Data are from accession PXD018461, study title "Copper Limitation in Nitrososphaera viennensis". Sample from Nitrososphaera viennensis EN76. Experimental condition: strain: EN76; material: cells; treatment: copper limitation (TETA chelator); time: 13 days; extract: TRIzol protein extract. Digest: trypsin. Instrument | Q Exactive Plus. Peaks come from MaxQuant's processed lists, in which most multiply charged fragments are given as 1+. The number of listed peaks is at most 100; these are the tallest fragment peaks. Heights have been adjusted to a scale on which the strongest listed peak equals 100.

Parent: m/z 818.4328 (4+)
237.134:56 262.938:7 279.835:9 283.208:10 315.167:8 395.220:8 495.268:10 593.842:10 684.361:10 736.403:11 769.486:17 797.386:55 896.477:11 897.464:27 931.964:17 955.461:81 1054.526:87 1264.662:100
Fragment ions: 797.386 y7 | 955.461 y9 | 1054.526 y10 | 1264.662 y12 | 237.134 b2 | 736.403 b14-H2O^2 | 315.167 int(VSAG)
Peptide call: VHIAQKLDELGVDAIEAGFPIVSAGEMYAVK
Conf.: weak
Could also be: n/a
Precursor neutral mass: 3269.702 Da